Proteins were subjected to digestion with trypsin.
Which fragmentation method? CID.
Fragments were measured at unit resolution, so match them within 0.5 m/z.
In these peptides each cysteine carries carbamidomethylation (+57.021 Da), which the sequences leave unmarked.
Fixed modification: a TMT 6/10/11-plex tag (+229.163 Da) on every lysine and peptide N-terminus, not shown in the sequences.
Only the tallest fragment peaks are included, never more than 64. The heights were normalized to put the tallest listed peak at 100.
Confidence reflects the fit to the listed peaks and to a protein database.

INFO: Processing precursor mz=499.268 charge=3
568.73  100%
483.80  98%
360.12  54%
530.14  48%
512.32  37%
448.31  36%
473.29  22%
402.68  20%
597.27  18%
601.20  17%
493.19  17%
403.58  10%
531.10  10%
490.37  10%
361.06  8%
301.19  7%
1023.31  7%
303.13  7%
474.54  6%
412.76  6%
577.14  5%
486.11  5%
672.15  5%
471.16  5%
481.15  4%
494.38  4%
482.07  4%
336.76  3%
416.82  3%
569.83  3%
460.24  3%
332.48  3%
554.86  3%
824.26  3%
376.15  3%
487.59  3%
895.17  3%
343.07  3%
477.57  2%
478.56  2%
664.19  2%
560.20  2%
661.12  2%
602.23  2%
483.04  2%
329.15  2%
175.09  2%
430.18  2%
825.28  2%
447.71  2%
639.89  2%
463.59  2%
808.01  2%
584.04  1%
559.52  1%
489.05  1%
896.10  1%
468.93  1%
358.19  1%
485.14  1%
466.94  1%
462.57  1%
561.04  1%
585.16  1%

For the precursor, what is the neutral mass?
Result 1494.782 Da; calc: (m/z − 1.00728) × 3.

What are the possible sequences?
VTFSCAAGLGQR - 99%

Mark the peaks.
{"303.13": "y2", "336.76": "y7^2+", "343.07": "y3-NH3", "360.12": "y3", "361.06": "y3 isotope", "416.82": "y8^2+", "448.31": "b6^2+", "460.24": "y9^2+", "473.29": "y4", "483.80": "b7^2+", "493.19": "parent-H2O^3+", "512.32": "b8^2+", "530.14": "y5", "531.10": "y5 isotope", "568.73": "b9^2+", "577.14": "b3", "597.27": "b10^2+", "601.20": "y6", "602.23": "y6 isotope", "661.12": "b11^2+", "664.19": "b4", "672.15": "y7", "824.26": "b5", "825.28": "b5 isotope", "895.17": "b6", "896.10": "b6 isotope", "1023.31": "b8"}

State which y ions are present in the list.
y2, y3, y4, y5, y6, y7, y8 and y9.

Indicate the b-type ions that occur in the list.
b3, b4, b5, b6, b7, b8, b9, b10 and b11.

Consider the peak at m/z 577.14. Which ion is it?
The identity of the m/z 577.14 peak is b3: the first 3 residues (VTF), charge 1+.